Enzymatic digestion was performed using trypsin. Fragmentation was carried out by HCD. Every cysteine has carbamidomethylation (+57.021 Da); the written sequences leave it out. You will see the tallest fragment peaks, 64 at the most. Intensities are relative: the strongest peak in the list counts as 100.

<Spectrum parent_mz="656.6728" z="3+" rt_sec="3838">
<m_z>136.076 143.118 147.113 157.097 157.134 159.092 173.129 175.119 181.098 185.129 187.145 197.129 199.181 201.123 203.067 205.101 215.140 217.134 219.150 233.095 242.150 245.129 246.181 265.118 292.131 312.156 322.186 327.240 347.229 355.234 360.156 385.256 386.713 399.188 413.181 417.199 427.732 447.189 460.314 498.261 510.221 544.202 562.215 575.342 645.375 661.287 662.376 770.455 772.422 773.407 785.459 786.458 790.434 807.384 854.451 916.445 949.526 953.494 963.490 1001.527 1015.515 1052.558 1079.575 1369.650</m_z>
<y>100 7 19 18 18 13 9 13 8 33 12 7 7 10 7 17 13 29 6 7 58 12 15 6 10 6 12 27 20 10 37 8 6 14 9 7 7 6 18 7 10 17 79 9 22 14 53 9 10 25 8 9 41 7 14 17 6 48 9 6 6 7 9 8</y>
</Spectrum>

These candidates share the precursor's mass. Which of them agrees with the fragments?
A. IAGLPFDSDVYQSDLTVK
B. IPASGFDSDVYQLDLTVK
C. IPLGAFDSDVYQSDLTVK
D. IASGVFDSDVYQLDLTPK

Pick A, IAGLPFDSDVYQSDLTVK. b and y ions matched to peaks: 16 for A, 5 for B, 12 for C and 2 for D.

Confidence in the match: 99%
Fragment ions: 136.08: Y immonium | 562.22: int PFDSD | 242.15: b3 | 662.38: y6 | 953.49: y8 | 790.43: y7 | 360.16: int PFD | 185.13: b2 | 217.13: int PF-CO | 327.24: a4 | 773.41: y7-NH3 | 347.23: y3 | 147.11: y1 | 157.13: a2 | 460.31: y4 | 916.45: b9 | 246.18: y2 | 661.29: int PFDSDV | 215.14: int LT | 245.13: int PF | 187.15: int LT-CO | 292.13: int YQ | 355.23: b4 | 772.42: y7-H2O | 201.12: int TV | 173.13: int TV-CO | 575.34: y5 | 1369.65: y12 | 203.07: int DS | 1052.56: y9 | 197.13: int LT-H2O | 417.20: int SDLT | 807.38: y14^2 | 386.71: y7-H2O^2 | 447.19: int PFDS | 1015.52: b10